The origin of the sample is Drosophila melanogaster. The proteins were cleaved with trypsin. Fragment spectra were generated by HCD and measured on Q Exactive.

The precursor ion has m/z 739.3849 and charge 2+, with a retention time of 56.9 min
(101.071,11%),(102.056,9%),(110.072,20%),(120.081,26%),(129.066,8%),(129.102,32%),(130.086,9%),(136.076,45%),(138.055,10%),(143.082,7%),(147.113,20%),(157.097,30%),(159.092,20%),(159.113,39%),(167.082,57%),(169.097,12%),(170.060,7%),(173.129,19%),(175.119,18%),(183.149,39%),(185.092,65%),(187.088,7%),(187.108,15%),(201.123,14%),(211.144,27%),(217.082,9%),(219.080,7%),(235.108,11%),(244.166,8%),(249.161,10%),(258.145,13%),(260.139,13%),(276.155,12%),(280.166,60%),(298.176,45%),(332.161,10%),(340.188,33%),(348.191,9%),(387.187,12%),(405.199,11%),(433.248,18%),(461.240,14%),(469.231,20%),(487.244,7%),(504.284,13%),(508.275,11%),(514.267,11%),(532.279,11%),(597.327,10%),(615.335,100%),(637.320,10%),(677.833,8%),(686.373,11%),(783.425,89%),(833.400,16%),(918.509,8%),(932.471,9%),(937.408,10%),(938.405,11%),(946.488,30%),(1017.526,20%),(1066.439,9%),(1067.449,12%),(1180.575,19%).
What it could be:
#1 PSLYAYPAPLEEK (99%)
Share of listed intensity explained: 74%; Bond coverage: 10 of 12; Organism: Drosophila melanogaster
Assignments:
(101.071,11%) = ?,(102.056,9%) = immonium E,(110.072,20%) = ?,(120.081,26%) = ?,(129.066,8%) = ?,(129.102,32%) = y1-H2O,(130.086,9%) = y1-NH3,(136.076,45%) = immonium Y,(138.055,10%) = ?,(143.082,7%) = ?,(147.113,20%) = y1,(157.097,30%) = a2,(159.092,20%) = ?,(159.113,39%) = ?,(167.082,57%) = b2-H2O,(169.097,12%) = internal-PA,(170.060,7%) = ?,(173.129,19%) = internal-SL-CO,(175.119,18%) = ?,(183.149,39%) = internal-PL-CO,(185.092,65%) = b2,(187.088,7%) = ?,(187.108,15%) = ?,(201.123,14%) = internal-SL,(211.144,27%) = internal-PL,(217.082,9%) = ?,(219.080,7%) = ?,(235.108,11%) = internal-YA,(244.166,8%) = ?,(249.161,10%) = ?,(258.145,13%) = y2-H2O,(260.139,13%) = ?,(276.155,12%) = y2,(280.166,60%) = b3-H2O,(298.176,45%) = b3,(332.161,10%) = internal-AYP,(340.188,33%) = internal-PLE,(348.191,9%) = internal-LYA,(387.187,12%) = y3-H2O,(405.199,11%) = y3,(433.248,18%) = a4,(461.240,14%) = b4,(469.231,20%) = internal-PLEE,(487.244,7%) = ?,(504.284,13%) = a5,(508.275,11%) = internal-PAPLE,(514.267,11%) = b5-H2O,(532.279,11%) = b5,(597.327,10%) = y5-H2O,(615.335,100%) = y5,(637.320,10%) = internal-PAPLEE,(677.833,8%) = ?,(686.373,11%) = y6,(783.425,89%) = y7,(833.400,16%) = ?,(918.509,8%) = ?,(932.471,9%) = ?,(937.408,10%) = ?,(938.405,11%) = ?,(946.488,30%) = y8,(1017.526,20%) = y9,(1066.439,9%) = ?,(1067.449,12%) = ?,(1180.575,19%) = ?.